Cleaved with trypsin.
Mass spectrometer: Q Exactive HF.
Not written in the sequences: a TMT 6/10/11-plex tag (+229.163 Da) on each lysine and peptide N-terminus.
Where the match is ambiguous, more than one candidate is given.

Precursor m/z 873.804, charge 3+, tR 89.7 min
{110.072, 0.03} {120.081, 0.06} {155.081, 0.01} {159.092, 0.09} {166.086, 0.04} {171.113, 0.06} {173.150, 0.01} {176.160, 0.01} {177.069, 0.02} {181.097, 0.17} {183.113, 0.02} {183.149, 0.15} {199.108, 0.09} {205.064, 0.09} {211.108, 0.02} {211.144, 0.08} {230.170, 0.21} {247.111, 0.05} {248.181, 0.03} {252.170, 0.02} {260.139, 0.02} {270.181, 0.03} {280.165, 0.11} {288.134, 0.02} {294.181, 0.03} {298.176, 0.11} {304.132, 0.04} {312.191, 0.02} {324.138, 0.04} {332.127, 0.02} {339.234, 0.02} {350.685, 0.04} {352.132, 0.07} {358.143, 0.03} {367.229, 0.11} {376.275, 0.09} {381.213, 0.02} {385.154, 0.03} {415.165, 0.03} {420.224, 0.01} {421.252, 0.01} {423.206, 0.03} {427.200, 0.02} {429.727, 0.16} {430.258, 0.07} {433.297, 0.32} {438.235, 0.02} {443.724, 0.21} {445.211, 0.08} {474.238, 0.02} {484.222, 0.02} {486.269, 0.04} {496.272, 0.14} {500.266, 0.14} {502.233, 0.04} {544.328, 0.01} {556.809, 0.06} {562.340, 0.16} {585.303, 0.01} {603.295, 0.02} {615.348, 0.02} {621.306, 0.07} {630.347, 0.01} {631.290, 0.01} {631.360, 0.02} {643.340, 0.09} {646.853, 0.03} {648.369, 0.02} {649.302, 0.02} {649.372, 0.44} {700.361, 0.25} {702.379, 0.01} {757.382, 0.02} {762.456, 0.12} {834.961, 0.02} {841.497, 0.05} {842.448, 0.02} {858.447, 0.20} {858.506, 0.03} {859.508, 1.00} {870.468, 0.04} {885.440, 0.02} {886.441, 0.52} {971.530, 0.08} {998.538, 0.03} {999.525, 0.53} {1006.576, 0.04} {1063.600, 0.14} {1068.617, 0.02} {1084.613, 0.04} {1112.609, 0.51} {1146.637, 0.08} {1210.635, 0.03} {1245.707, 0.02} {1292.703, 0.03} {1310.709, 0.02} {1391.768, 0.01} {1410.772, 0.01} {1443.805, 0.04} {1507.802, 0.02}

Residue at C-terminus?
K = lysine.

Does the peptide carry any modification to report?
Yes, the peptide carries oxidation on M11.

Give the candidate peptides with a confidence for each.
HEFGWILPTVM(ox)GFPLSEGK
Estimated confidence: very strong, 99%
Close rivals: -

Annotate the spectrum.
376.275 y1; 433.297 y2; 562.340 y3; 649.372 y4; 762.456 y5; 859.508 y6; 430.258 y6++; 1006.576 y7; 1063.600 y8; 1210.635 y9; 1507.802 y12; 367.229 b1; 496.272 b2; 643.340 b3; 700.361 b4; 350.685 b4++; 886.441 b5; 443.724 b5++; 999.525 b6; 500.266 b6++; 1112.609 b7; 556.809 b7++; 1310.709 b9; 544.328 y3-H2O; 631.360 y4-H2O; 841.497 y6-H2O; 421.252 y6-H2O++; 1146.637 y9-CH4SO; 1245.707 y10-CH4SO; 1443.805 y12-CH4SO; 1292.703 b9-H2O; 646.853 b9-H2O++; 1391.768 b10-H2O; 339.234 a1; 615.348 a3; 858.447 a5; 971.530 a6; 1084.613 a7; 171.113 int. PT-CO; 177.069 int. M(ox)G-CO; 181.097 int. PT-H2O; 183.149 int. LP-CO; 199.108 int. PT; 205.064 int. M(ox)G; 211.144 int. LP; 247.111 int. VM(ox); 280.165 int. PTV-H2O; 294.181 int. LPT-H2O; 298.176 int. PTV; 304.132 int. VM(ox)G; 312.191 int. LPT; 352.132 int. M(ox)GF; 445.211 int. PTVM(ox); 502.233 int. PTVM(ox)G; 649.302 int. PTVM(ox)GF; 110.072 immonium H; 120.081 immonium F; 159.092 immonium W; 230.170 tag ion

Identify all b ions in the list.
b1, b2, b3, b4, b5, b6, b7 and b9.

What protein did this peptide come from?
Carboxylic ester hydrolase (LOC100050685, A0A9L0SFT5), residues 340 to 358.

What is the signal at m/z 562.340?
m/z 562.340 = y3; the last 3 residues (EGK), charge 1+.

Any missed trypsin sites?
No site was missed.